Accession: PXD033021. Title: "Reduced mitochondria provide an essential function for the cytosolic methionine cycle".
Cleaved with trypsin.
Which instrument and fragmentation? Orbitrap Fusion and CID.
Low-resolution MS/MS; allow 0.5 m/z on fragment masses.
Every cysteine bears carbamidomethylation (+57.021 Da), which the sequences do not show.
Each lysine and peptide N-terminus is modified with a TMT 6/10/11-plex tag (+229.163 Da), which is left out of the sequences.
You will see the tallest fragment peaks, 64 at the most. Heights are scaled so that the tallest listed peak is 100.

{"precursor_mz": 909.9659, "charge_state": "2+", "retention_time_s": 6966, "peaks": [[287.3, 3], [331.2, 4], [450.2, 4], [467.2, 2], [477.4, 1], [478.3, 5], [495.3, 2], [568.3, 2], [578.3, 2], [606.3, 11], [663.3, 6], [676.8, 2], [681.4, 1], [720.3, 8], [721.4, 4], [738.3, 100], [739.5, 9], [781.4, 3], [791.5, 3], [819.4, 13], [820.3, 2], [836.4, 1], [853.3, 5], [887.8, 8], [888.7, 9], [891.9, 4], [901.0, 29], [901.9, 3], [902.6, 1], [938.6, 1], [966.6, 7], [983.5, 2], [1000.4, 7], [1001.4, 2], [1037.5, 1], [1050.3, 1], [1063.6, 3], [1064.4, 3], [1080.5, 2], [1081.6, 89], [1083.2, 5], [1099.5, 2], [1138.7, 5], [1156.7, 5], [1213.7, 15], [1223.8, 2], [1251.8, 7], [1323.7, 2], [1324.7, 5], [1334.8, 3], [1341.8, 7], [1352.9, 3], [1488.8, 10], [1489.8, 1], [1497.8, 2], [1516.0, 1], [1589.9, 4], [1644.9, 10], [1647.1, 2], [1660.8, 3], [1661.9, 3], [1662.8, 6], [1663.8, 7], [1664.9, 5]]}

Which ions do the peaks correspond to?
| m/z | ion |
|---|---|
| 331.2 | b1 |
| 467.2 | y3 |
| 478.3 | b2 |
| 568.3 | y4 |
| 578.3 | a3 |
| 606.3 | b3 |
| 681.4 | y5 |
| 738.3 | y6 |
| 739.5 | y6 iso1 |
| 791.5 | a6 |
| 819.4 | b6 |
| 820.3 | b6 iso1 |
| 853.3 | y7 |
| 901.0 | prec-18^2 |
| 966.6 | b7 |
| 983.5 | y8-17 |
| 1000.4 | y8 |
| 1001.4 | y8 iso1 |
| 1063.6 | b8-18 |
| 1081.6 | b8 |
| 1099.5 | y9 |
| 1156.7 | y10 |
| 1213.7 | y11 |
| 1251.8 | b10 |
| 1323.7 | y12-18 |
| 1334.8 | b11-18 |
| 1341.8 | y12 |
| 1352.9 | b11 |
| 1488.8 | y13 |
| 1489.8 | y13 iso1 |
| 1497.8 | b12-18 |
| 1644.9 | b13 |

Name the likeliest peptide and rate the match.
TFQGGVFDGLTYER
Probability correct: 0.99

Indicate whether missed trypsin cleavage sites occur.
Zero.

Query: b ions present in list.
b1, b2, b3, b6, b7, b8, b10, b11 and b13.